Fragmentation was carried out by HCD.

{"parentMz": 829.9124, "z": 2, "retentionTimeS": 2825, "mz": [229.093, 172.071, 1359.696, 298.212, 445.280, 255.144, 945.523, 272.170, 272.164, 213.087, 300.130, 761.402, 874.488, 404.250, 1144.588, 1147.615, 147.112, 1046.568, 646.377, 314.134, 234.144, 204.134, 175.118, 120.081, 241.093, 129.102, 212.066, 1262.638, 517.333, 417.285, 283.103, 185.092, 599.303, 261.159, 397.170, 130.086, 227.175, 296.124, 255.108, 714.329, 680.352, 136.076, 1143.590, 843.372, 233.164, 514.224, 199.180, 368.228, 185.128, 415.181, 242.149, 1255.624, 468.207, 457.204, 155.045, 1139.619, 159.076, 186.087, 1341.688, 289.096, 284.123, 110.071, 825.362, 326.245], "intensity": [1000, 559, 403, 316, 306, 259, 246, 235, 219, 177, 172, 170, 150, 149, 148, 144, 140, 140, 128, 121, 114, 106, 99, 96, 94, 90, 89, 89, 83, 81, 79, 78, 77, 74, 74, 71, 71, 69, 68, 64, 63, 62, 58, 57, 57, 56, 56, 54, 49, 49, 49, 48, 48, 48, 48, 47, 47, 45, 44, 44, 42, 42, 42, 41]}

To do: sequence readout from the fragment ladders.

Neutral precursor mass: 1657.810 Da, from m/z 829.9124 at charge 2+.

Stepping through the y ions from the C-terminus, beginning from water plus a proton (19.018):
y1 147.112: +128.094 = K
y2 234.144: +87.032 = S
y4 404.250: +170.106 = a gap (could be A + V, or G + L/I, in either order)
y5 517.333: +113.083 = L/I
y6 646.377: +129.044 = E
y7 761.402: +115.025 = D
y8 874.488: +113.086 = L/I
y9 945.523: +71.035 = A
y10 1046.568: +101.045 = T
y11 1147.615: +101.047 = T
y12 1262.638: +115.023 = D
y13 1359.696: +97.058 = P
The last y ion falls 299.12 short of MH+, which corresponds to an unassigned stretch

Stepping through the b ions from the N-terminus, beginning from a proton (1.007):
b2 172.071: +171.064 = a gap (could be G + N, in either order)
b3 229.093: +57.022 = G
b4 300.130: +71.037 = A

That gives {171.064}GAPDTTALDEL{170.106}SK; these steps do not settle the rest. Mass does not tell L from I, so L stands for either.

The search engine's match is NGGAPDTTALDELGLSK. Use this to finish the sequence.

171.064: NG, 171.064 by calculation
170.106: GL, 170.106 by calculation
Calculated mass 1657.816 Da; observed 1657.810 Da.

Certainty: confident, 99%
Marked peaks: 229.093 b(3), 172.071 b(2), 1359.696 y(13), 945.523 y(9), 213.087 PD internal, 300.130 b(4), 761.402 y(7), 874.488 y(8), 404.250 y(4), 1147.615 y(11), 147.112 y(1), 1046.568 y(10), 646.377 y(6), 314.134 PDT internal, 234.144 y(2), 129.102 y(1)-18, 212.066 b(3)-17, 1262.638 y(12), 517.333 y(5), 283.103 b(4)-17, 185.092 PD-28 internal, 599.303 PDTTAL internal, 130.086 y(1)-17, 296.124 PDT-18 internal, 680.352 y(13)^2+, 185.128 AL internal, 415.181 PDTT internal, 155.045 b(2)-17, 186.087 GGA internal, 1341.688 y(13)-18, 284.123 APD internal